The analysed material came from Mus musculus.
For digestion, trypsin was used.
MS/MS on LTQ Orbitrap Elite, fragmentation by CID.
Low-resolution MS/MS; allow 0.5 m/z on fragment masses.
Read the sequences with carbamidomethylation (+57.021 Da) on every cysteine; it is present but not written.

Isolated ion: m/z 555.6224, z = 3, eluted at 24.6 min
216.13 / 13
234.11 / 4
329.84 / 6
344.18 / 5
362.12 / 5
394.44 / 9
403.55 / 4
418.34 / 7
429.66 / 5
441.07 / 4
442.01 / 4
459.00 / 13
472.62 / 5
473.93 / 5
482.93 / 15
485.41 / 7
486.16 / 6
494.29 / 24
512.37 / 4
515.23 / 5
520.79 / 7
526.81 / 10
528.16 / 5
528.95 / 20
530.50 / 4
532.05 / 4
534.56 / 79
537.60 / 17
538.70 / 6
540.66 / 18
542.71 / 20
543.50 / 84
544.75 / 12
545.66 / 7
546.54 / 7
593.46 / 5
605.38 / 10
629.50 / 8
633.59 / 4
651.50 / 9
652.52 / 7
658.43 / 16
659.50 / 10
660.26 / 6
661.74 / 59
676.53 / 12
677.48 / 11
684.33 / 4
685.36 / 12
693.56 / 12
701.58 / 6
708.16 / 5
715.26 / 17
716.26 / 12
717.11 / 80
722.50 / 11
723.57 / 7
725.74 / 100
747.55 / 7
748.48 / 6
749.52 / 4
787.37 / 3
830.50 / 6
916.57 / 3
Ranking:
* SKQLEDELATM[Oxidation]QKK [0.99]
Modifications: oxidation on M11 | Formula: C69H121N19O26S | Theoretical neutral mass: 1663.8451 Da | Precursor error: +0.2 ppm | Intensity explained: 28% | Bonds covered: 8 of 13 | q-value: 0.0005 | Protein match: Tropomyosin alpha-3 chain (Tpm3, P21107) | Neutral mass: 1663.845 Da | Residues the ladder does not order: L4-E5, T10-K14
Labelled peaks:
725.74 y12²⁺
661.74 y11²⁺
540.66 y9²⁺
482.93 y8²⁺
216.13 b2
722.50 y6
526.81 y13³⁺
651.50 y5
418.34 y7²⁺
830.50 b7
344.18 b3
684.33 b6-NH3